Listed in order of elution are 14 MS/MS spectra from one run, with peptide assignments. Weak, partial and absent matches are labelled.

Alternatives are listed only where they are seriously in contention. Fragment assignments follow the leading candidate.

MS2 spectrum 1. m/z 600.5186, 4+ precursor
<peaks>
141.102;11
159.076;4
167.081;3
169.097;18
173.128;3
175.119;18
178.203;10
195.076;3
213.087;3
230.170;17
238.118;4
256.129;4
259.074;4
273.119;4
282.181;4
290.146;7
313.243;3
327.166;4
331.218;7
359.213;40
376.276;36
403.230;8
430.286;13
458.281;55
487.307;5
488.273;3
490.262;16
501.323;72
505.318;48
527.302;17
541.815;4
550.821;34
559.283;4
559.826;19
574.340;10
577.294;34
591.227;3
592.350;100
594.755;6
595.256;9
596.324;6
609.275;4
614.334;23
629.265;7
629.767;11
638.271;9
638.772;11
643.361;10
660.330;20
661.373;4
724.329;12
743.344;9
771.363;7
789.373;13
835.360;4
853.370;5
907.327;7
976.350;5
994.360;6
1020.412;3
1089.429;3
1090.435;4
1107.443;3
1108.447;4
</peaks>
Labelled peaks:
m/z 175.119: y1
m/z 290.146: y2
m/z 403.230: y3
m/z 490.262: y4
m/z 577.294: y5
m/z 724.329: y6
m/z 853.370: y7
m/z 159.076: b2
m/z 256.129: b3
m/z 327.166: b4
m/z 273.119: y2-NH3
m/z 559.283: y5-H2O
m/z 660.330: y6-CH4SO
m/z 789.373: y7-CH4SO
m/z 835.360: y7-H2O
m/z 238.118: b3-H2O
Best match: ASPALGSGHHDGSGDSLEM[Oxidation]SSLDR, probability 0.90
Cleavages seen: 10 of 23

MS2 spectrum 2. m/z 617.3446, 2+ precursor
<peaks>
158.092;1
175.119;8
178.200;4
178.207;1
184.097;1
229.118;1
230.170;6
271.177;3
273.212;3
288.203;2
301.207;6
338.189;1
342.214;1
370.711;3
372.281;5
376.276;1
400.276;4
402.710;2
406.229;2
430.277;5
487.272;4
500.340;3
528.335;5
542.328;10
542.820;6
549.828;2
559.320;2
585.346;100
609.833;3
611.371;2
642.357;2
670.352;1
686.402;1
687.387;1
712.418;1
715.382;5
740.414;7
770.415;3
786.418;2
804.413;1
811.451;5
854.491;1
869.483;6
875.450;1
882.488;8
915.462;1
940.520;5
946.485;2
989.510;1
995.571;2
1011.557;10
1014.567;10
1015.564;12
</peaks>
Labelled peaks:
m/z 175.119: y1
m/z 288.203: y2
m/z 430.277: y4
m/z 559.320: y5
m/z 301.207: b1
m/z 400.276: b2
m/z 528.335: b3
m/z 804.413: b5
m/z 875.450: b6
m/z 946.485: b7
m/z 158.092: y1-NH3
m/z 271.177: y2-NH3
m/z 342.214: y3-NH3
m/z 642.357: y6-CH4SO
m/z 770.415: y7-CH4SO
m/z 869.483: y8-CH4SO
m/z 611.371: b4-CH4SO
m/z 740.414: b5-CH4SO
m/z 811.451: b6-CH4SO
m/z 882.488: b7-CH4SO
m/z 995.571: b8-CH4SO
m/z 273.212: a1
m/z 372.281: a2
m/z 500.340: a3
m/z 585.346: prec-CH4SO++
m/z 230.170: intact tag
Best match: [TMT6plex]-AVQM[Oxidation]EAALR, probability 0.99
Cleavages seen: 8 of 8

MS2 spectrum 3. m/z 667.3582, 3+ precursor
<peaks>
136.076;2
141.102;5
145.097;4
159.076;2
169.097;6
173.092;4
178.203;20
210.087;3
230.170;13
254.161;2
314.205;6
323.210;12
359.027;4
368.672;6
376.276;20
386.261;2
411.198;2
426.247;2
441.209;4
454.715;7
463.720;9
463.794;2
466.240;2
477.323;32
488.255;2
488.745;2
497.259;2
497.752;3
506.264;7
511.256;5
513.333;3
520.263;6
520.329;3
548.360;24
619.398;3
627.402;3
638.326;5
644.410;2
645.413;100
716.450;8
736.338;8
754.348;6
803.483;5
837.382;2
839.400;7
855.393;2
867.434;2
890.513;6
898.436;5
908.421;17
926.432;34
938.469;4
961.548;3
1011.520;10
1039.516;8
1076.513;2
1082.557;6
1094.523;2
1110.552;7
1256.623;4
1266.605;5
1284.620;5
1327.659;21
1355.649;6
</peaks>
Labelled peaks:
m/z 376.276: y1
m/z 477.323: y2
m/z 548.360: y3
m/z 645.413: y4
m/z 323.210: y4++
m/z 716.450: y5
m/z 803.483: y6
m/z 890.513: y7
m/z 961.548: y8
m/z 173.092: b2
m/z 426.247: b4
m/z 638.326: b6
m/z 839.400: b8
m/z 926.432: b9
m/z 463.720: b9++
m/z 1039.516: b10
m/z 520.263: b10++
m/z 1110.552: b11
m/z 1284.620: b13
m/z 1355.649: b14
m/z 627.402: y4-H2O
m/z 314.205: y4-H2O++
m/z 411.198: b8-H2O++
m/z 908.421: b9-H2O
m/z 454.715: b9-H2O++
m/z 511.256: b10-H2O++
m/z 1266.605: b13-H2O
m/z 145.097: a2
m/z 898.436: a9
m/z 1011.520: a10
m/z 1082.557: a11
m/z 1256.623: a13
m/z 1327.659: a14
m/z 141.102: AP-CO internal
m/z 159.076: AS internal
m/z 169.097: AP internal
m/z 254.161: PR internal
m/z 466.240: PRPD internal
m/z 230.170: intact tag
Best match: ATPRPDSNSLASSAPATK[TMT6plex], probability 0.99
Cleavages seen: 13 of 17

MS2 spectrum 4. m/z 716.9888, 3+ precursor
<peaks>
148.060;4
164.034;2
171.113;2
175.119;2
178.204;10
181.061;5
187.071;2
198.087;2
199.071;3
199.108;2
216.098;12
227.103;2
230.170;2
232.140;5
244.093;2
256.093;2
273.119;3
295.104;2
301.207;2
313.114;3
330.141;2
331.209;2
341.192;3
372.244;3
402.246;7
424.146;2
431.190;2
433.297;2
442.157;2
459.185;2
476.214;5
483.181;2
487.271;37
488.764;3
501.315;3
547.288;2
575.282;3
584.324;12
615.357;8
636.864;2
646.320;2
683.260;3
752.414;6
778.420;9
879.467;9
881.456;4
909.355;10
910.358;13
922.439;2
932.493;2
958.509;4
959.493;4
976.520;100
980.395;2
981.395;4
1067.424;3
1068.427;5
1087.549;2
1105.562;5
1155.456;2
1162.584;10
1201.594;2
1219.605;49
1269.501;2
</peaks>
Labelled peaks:
m/z 148.060: y1
m/z 683.260: y7
m/z 909.355: y9
m/z 980.395: y10
m/z 1067.424: y11
m/z 301.207: b1
m/z 372.244: b2
m/z 487.271: b3
m/z 584.324: b4
m/z 752.414: b6
m/z 881.456: b7
m/z 230.170: intact tag
Best match: [TMT6plex]-AADPPAENSSAPEAEQGGAE with a sodium ion in place of a proton (+21.982 Da); the site is not settled, probability 0.90

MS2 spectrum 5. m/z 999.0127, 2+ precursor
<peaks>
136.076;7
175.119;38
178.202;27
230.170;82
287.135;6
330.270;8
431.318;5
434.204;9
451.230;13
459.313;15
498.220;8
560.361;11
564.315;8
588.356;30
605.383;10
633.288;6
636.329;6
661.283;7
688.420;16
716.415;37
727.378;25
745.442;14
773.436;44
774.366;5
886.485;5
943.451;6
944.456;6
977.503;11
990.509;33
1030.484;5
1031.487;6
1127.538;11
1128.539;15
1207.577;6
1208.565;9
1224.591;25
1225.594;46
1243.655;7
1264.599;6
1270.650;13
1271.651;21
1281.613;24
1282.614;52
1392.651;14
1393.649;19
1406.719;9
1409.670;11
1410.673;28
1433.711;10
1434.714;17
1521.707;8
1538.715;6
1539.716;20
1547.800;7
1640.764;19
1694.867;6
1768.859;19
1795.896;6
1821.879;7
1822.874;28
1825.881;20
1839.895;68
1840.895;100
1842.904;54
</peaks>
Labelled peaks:
m/z 175.119: y1
m/z 451.230: y3
m/z 564.315: y4
m/z 727.378: y5
m/z 943.451: y7
m/z 1030.484: y8
m/z 1127.538: y9
m/z 1224.591: y10
m/z 1281.613: y11
m/z 1409.670: y12
m/z 1538.715: y13
m/z 459.313: b2
m/z 588.356: b3
m/z 716.415: b4
m/z 773.436: b5
m/z 1270.650: b10
m/z 1433.711: b11
m/z 287.135: y2-NH3
m/z 434.204: y3-NH3
m/z 1392.651: y12-NH3
m/z 330.270: a1
m/z 431.318: a2
m/z 560.361: a3
m/z 688.420: a4
m/z 745.442: a5
m/z 990.509: prec-NH3++
m/z 498.220: PPSSE internal
m/z 661.283: PPSSEY internal
m/z 136.076: imm Y
m/z 230.170: intact tag
m/z 944.456: y7 M+1
m/z 1031.487: y8 M+1
m/z 1128.539: y9 M+1
m/z 1393.649: y12-NH3 M+1
m/z 1434.714: b11 M+1
Best match: K[TMT6plex]TEQGPPSSEYIFER, probability 0.90; else [TMT6plex]-KTEQGPPSSEYIFER, probability 0.05
Cleavages seen: 11 of 14

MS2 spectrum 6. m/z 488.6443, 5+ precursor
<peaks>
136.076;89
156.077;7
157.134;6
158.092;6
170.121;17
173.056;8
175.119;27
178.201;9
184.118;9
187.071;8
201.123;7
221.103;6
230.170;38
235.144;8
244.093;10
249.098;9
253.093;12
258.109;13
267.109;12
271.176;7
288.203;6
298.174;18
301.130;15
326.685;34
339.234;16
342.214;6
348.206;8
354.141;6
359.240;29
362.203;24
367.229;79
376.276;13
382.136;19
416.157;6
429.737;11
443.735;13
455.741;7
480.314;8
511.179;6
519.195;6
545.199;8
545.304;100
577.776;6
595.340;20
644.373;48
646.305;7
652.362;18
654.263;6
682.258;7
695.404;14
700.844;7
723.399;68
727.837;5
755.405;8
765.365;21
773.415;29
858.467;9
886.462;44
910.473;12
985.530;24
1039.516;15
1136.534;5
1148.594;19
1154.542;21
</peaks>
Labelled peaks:
m/z 175.119: y1
m/z 288.203: y2
m/z 359.240: y3
m/z 545.304: y5
m/z 644.373: y6
m/z 773.415: y7
m/z 910.473: y8
m/z 455.741: y8++
m/z 1039.516: y9
m/z 1154.542: y10
m/z 577.776: y10++
m/z 646.305: y11++
m/z 727.837: y12++
m/z 367.229: b1
m/z 184.118: b1++
m/z 480.314: b2
m/z 595.340: b3
m/z 298.174: b3++
m/z 652.362: b4
m/z 326.685: b4++
m/z 723.399: b5
m/z 362.203: b5++
m/z 886.462: b6
m/z 443.735: b6++
m/z 985.530: b7
m/z 1148.594: b8
m/z 700.844: b10++
m/z 765.365: b11++
m/z 158.092: y1-NH3
m/z 271.176: y2-NH3
m/z 342.214: y3-NH3
m/z 755.405: y7-H2O
m/z 1136.534: y10-H2O
m/z 339.234: a1
m/z 695.404: a5
m/z 858.467: a6
m/z 173.056: DG internal
m/z 187.071: GE internal
m/z 244.093: DGA internal
m/z 249.098: EH-H2O internal
m/z 253.093: HN[Deamidated] internal
m/z 258.109: GEA internal
m/z 267.109: EH internal
m/z 301.130: YH internal
m/z 382.136: HN[Deamidated]E internal
m/z 416.157: YHN[Deamidated] internal
m/z 511.179: N[Deamidated]EHE internal
m/z 519.195: HN[Deamidated]EH internal
m/z 545.199: YHN[Deamidated]E internal
m/z 136.076: imm Y
m/z 230.170: intact tag
Best match: [TMT6plex]-HIDGAYVYHN[Deamidated]EHEVGEAIR, probability 0.99
Cleavages seen: 17 of 18

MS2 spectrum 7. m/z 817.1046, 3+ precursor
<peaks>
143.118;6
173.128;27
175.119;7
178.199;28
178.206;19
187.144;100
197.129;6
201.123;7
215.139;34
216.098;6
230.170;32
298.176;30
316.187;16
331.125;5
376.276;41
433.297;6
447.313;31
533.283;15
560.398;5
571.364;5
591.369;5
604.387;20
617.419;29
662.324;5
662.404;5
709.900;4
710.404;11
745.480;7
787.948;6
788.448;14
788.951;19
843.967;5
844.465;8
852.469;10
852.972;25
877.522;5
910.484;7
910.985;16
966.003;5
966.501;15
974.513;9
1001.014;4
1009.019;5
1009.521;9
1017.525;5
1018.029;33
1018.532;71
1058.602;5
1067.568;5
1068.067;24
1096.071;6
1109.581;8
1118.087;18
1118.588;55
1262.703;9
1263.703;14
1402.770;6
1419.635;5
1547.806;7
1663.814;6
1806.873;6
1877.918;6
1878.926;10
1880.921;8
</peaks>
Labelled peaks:
m/z 376.276: y1
m/z 1018.029: y16++
m/z 1067.568: y17++
m/z 1118.087: y18++
m/z 215.139: b2
m/z 316.187: b3
m/z 1009.019: y16-H2O++
m/z 1009.521: y16-NH3++
m/z 1109.581: y18-NH3++
m/z 197.129: b2-H2O
m/z 298.176: b3-H2O
m/z 187.144: a2
m/z 230.170: intact tag
m/z 1018.532: y16++ M+1
Best match: TITVRGTIEAC[Carbamidomethyl]ANAEIEIMK[TMT6plex], probability 0.80

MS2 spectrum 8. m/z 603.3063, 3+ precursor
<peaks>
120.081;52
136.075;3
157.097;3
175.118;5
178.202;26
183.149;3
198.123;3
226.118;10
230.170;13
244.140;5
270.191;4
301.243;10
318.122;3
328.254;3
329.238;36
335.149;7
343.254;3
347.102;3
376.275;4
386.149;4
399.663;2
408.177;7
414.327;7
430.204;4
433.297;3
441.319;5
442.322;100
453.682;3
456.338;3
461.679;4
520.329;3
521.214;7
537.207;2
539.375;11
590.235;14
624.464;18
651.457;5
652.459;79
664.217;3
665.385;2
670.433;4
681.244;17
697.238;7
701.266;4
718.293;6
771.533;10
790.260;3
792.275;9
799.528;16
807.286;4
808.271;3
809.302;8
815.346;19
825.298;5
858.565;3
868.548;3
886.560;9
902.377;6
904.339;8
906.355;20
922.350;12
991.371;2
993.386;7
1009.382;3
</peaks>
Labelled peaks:
m/z 175.118: y1
m/z 335.149: y2
m/z 521.214: y4
m/z 681.244: y5
m/z 809.302: y6
m/z 922.350: y7
m/z 461.679: y7++
m/z 1009.382: y8
m/z 329.238: b1
m/z 442.322: b2
m/z 539.375: b3
m/z 652.459: b4
m/z 799.528: b5
m/z 886.560: b6
m/z 318.122: y2-NH3
m/z 664.217: y5-NH3
m/z 792.275: y6-NH3
m/z 904.339: y7-H2O
m/z 991.371: y8-H2O
m/z 868.548: b6-H2O
m/z 301.243: a1
m/z 414.327: a2
m/z 624.464: a4
m/z 771.533: a5
m/z 858.565: a6
m/z 347.102: C[Carbamidomethyl]GE internal
m/z 120.081: imm F
m/z 230.170: intact tag
Best match: [TMT6plex]-VIPLFSP[Oxidation]QC[Carbamidomethyl]GEC[Carbamidomethyl]R, probability 0.65

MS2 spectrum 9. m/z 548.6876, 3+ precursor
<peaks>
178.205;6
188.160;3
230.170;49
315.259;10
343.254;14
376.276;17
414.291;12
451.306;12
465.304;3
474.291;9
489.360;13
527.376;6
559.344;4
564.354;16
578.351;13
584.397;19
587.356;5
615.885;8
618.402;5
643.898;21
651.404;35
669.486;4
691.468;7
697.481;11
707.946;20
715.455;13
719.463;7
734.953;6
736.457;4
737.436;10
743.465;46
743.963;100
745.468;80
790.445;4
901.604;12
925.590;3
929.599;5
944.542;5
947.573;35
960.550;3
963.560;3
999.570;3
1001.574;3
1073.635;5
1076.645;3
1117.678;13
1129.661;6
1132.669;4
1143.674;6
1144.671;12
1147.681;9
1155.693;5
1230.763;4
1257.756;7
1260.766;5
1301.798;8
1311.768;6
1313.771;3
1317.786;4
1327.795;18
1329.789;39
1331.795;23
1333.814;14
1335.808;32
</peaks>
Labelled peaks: -
Best match: unknown

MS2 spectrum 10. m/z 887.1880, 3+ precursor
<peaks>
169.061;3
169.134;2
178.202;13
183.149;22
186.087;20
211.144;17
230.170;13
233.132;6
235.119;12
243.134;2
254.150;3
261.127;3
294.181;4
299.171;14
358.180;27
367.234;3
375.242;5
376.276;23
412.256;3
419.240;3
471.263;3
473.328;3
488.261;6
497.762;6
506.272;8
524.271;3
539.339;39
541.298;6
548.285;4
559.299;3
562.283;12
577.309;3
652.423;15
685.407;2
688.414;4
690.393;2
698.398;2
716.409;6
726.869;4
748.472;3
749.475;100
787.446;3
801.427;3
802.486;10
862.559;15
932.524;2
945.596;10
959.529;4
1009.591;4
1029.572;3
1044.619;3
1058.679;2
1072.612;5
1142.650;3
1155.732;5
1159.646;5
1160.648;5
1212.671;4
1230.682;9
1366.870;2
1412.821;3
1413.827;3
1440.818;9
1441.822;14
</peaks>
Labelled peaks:
m/z 376.276: y1
m/z 539.339: y2
m/z 652.423: y3
m/z 749.475: y4
m/z 375.242: y4++
m/z 862.559: y5
m/z 1009.591: y6
m/z 186.087: b2
m/z 299.171: b3
m/z 412.256: b4
m/z 541.298: b5
m/z 959.529: b9
m/z 1072.612: b10
m/z 1159.646: b11
m/z 1230.682: b12
m/z 1440.818: b14
m/z 1142.650: b21++
m/z 945.596: y6-CH4SO
m/z 1058.679: y7-CH4SO
m/z 1155.732: y8-CH4SO
m/z 169.061: b2-NH3
m/z 524.271: b5-NH3
m/z 471.263: b9-H2O++
m/z 1212.671: b12-H2O
m/z 1044.619: a10
m/z 1412.821: a14
m/z 183.149: PL-CO internal
m/z 211.144: PL internal
m/z 233.132: IM[Oxidation]-CO internal
m/z 235.119: PH internal
m/z 243.134: LE internal
m/z 261.127: IM[Oxidation] internal
m/z 358.180: PIM[Oxidation] internal
m/z 419.240: IAPH internal
m/z 506.272: PHLSA internal
m/z 230.170: intact tag
m/z 1160.648: b11 M+1
m/z 1413.827: a14 M+1
m/z 1441.822: b14 M+1
Best match: ANLLEIAPHLSAPLPIM[Oxidation]LPLYK[TMT6plex], probability 0.99
Cleavages seen: 15 of 21

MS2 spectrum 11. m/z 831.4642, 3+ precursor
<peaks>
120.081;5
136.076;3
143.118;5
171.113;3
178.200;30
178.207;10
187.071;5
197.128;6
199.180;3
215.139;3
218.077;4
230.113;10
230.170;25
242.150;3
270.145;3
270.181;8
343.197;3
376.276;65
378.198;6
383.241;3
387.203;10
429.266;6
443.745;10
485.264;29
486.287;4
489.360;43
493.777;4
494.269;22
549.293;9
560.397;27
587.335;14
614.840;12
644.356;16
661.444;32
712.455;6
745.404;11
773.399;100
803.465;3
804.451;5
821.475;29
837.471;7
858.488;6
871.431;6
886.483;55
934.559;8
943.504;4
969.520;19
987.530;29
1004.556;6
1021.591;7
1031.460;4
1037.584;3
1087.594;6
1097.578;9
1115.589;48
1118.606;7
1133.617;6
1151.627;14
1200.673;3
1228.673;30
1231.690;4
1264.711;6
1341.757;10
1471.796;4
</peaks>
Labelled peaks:
m/z 376.276: y1
m/z 489.360: y2
m/z 560.397: y3
m/z 987.530: b7
m/z 1115.589: b8
m/z 1228.673: b9
m/z 1341.757: b10
m/z 969.520: b7-H2O
m/z 1097.578: b8-H2O
m/z 1087.594: a8
m/z 1200.673: a9
m/z 242.150: ALG internal
m/z 230.170: intact tag
Best match: [TMT6plex]-AC[Carbamidomethyl]WVALGQLLC[Carbamidomethyl]SC[Carbamidomethyl]ALALK[TMT6plex], probability 0.85
Cleavages seen: 7 of 17

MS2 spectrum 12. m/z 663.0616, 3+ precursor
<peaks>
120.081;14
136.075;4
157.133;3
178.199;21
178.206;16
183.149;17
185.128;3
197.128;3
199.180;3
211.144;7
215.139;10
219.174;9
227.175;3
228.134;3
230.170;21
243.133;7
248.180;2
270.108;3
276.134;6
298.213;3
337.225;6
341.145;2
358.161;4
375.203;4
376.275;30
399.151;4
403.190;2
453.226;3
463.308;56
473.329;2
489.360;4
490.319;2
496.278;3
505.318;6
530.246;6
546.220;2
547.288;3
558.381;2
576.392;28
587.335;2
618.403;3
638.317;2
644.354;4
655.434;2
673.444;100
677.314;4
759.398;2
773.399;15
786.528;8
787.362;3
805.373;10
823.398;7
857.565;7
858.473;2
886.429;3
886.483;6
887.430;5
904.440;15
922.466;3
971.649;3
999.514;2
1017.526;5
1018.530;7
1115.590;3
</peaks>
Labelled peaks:
m/z 376.275: y1
m/z 463.308: y2
m/z 576.392: y3
m/z 673.444: y4
m/z 337.225: y4++
m/z 786.528: y5
m/z 857.565: y6
m/z 243.133: b2
m/z 358.161: b3
m/z 530.246: b5
m/z 677.314: b6
m/z 805.373: b7
m/z 904.440: b8
m/z 1017.526: b9
m/z 558.381: y3-H2O
m/z 655.434: y4-H2O
m/z 787.362: b7-H2O
m/z 886.429: b8-H2O
m/z 999.514: b9-H2O
m/z 215.139: a2
m/z 157.133: LA-CO internal
m/z 183.149: LP-CO internal
m/z 185.128: LA internal
m/z 199.180: LL-CO internal
m/z 211.144: LP internal
m/z 227.175: LL internal
m/z 228.134: QV internal
m/z 276.134: FQ internal
m/z 298.213: LLA internal
m/z 375.203: FQV internal
m/z 120.081: imm F
m/z 230.170: intact tag
Best match: LEDTAFQVLLALPLSK[TMT6plex], probability 0.99
Cleavages seen: 13 of 15

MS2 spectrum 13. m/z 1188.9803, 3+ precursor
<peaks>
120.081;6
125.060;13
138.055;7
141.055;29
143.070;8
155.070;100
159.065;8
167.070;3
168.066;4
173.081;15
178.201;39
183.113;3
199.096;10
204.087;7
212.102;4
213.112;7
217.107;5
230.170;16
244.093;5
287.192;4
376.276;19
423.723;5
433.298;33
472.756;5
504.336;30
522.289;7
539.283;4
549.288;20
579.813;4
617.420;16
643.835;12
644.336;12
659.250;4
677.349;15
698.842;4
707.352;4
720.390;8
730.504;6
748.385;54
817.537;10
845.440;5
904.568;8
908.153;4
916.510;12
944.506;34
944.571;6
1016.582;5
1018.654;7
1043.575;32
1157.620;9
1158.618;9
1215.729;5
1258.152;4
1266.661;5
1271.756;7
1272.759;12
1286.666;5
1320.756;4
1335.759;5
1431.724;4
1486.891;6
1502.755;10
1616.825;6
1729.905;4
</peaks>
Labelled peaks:
m/z 376.276: y1
m/z 433.298: y2
m/z 504.336: y3
m/z 617.420: y4
m/z 730.504: y5
m/z 817.537: y6
m/z 904.568: y7
m/z 1335.759: y11
m/z 287.192: b1
m/z 549.288: b3
m/z 677.349: b4
m/z 748.385: b5
m/z 845.440: b6
m/z 944.506: b7
m/z 1043.575: b8
m/z 1157.620: b9
m/z 1286.666: b10
m/z 1271.756: y11-CH4SO
m/z 720.390: a5
m/z 916.510: a7
m/z 244.093: DQ internal
m/z 539.283: PVVNE internal
m/z 120.081: imm F
m/z 230.170: intact tag
m/z 1158.618: b9 M+1
m/z 1272.759: y11-CH4SO M+1
Best match: [TMT6plex]-GFDQAPVVNESGAILGMVTLGNM[Oxidation]LSSLLAGK[TMT6plex] at M+1, probability 0.95
Cleavages seen: 17 of 30

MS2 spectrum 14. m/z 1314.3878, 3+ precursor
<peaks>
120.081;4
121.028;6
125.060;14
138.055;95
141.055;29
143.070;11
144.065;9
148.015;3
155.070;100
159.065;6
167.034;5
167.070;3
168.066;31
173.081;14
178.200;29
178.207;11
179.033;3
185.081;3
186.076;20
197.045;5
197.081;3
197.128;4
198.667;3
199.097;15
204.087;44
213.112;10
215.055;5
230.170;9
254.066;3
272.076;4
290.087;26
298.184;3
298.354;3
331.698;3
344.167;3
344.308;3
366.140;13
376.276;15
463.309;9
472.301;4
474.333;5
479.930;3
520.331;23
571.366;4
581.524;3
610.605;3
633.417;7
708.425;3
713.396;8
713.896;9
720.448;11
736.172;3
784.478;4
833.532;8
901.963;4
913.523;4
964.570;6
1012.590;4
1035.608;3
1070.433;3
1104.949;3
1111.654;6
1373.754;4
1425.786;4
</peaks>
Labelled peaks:
m/z 376.276: y1
m/z 784.478: b6
m/z 913.523: b7
m/z 1012.590: b8
m/z 1111.654: b9
m/z 1425.786: b12
m/z 230.170: intact tag
Best match: [TMT6plex]-GLDVGLEVVENALLALQGPTATQVLQAGVTDDM[Oxidation]K[TMT6plex] at M+1, probability 0.60

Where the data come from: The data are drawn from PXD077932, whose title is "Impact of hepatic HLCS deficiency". Source organism: Mus musculus. The sample: run type: fraction series; material: liver; genotype: Hlcs floxed; time: 24 h fasted; tmt mix: eGFP-injected control and iCre-injected Hlcs liver knockout; fraction: 12. The digest was prepared with trypsin. Which instrument and fragmentation? Orbitrap Fusion Lumos and HCD.